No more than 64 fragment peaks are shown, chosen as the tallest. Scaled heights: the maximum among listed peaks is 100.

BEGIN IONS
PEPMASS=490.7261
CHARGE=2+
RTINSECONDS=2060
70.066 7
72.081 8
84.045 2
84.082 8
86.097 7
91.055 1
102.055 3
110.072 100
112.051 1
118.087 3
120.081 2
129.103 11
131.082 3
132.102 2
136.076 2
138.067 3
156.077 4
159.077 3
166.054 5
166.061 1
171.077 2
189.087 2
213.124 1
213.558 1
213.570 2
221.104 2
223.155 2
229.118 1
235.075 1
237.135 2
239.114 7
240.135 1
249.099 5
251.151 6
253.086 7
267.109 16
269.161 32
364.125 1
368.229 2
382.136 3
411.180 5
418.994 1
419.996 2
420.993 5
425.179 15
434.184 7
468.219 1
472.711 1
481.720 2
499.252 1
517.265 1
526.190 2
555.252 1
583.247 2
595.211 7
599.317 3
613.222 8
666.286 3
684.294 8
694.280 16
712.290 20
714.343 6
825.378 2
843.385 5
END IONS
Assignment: HEDSGSVHL (prob. 99%)
PTMs: none; Elemental formula: C40H61N13O16; Calculated mass: 979.4359 Da; Precursor mass error: +1.8 ppm; Explained intensity: 73%; Cleavages seen: 7 of 8; Observed mass: 979.438 Da
Fragment matches: 132.102 -> y1 +L, 269.161 -> y2 +H, 368.229 -> y3 +V, 599.317 -> y6 +SGS, 714.343 -> y7 +D, 843.385 -> y8 +E, 267.109 -> b2 +HE, 382.136 -> b3 +D, 526.190 -> b5 +SG, 613.222 -> b6 +S, 712.290 -> b7 +V, 425.179 -> b8++ +H, 251.151 -> y2-H2O, 825.378 -> y8-H2O, 249.099 -> b2-H2O, 364.125 -> b3-H2O, 595.211 -> b6-H2O, 694.280 -> b7-H2O, 239.114 -> a2, 684.294 -> a7, 481.720 -> precursor-H2O++, 237.135 -> internal VH, 72.081 -> imm V, 84.045 -> imm E-H2O, 86.097 -> imm L/I, 102.055 -> imm E, 110.072 -> imm H

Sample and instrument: The biological source of the sample is Homo sapiens. Sample conditions: strain: HAP1; material: cultured cells; extract: HLA class I immunopeptides (W6/32 immunoprecipitation). Sample preparation did not include digestion with a protease. Mass spectrometer: Q Exactive HF. Fragmentation method: HCD.